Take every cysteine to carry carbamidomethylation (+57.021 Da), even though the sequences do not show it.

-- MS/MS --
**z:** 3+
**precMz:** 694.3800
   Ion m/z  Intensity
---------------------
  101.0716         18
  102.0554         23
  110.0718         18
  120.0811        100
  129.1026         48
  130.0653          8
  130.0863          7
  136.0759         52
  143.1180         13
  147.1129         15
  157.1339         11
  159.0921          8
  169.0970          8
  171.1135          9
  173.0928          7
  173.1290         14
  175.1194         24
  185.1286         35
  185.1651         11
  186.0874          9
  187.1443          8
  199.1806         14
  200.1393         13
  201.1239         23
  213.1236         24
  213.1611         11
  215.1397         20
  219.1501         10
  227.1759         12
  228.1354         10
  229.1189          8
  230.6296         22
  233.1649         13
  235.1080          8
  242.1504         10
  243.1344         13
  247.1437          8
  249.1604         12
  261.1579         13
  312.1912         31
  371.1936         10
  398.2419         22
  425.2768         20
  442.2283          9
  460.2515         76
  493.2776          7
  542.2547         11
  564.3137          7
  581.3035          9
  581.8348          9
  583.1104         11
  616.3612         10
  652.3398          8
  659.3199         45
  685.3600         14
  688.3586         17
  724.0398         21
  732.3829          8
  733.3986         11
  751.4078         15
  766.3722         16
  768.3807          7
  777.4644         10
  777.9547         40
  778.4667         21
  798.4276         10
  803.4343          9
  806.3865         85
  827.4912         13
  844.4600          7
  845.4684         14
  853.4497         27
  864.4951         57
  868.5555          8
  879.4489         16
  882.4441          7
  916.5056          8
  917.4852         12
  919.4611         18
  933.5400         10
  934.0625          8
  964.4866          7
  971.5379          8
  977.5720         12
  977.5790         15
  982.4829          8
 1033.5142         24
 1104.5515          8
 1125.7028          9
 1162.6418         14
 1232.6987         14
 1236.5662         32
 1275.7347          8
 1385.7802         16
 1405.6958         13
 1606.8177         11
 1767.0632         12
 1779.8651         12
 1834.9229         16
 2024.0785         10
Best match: VTATHAAVLLANLFCTPGPK, probability 99%
Elemental formula: C94H153N25O26S
Calculated monoisotopic mass: 2080.1139 Da
Precursor mass error: +2.0 ppm
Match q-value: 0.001
Observed mass: 2080.118 Da
Stretches of unproven order: V1-T2, A3-A6, C15-T16, P17-P19
Fragment matches:
120.0811 immonium F
806.3865 y7
864.4951 b9
129.1026 y1-H2O
659.3199 y6
1033.5142 y9
201.1239 b2
398.2419 y4
110.0718 immonium H
919.4611 y8
147.1129 y1
751.4078 b8
977.5790 b10
173.1290 a2
733.3986 b8-H2O
242.1504 internal AAV
581.3035 b6
581.8348 b12^2
652.3398 b7
1275.7347 b13
1104.5515 y10
130.0863 y1-NH3

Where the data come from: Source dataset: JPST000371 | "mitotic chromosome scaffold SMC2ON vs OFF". The analysed material came from Gallus gallus. Sample conditions: material: mitotic chromosome scaffold; silac mix: SMC2 on versus SMC2 off. Digestion was done with trypsin. Instrument used: LTQ Orbitrap Velos.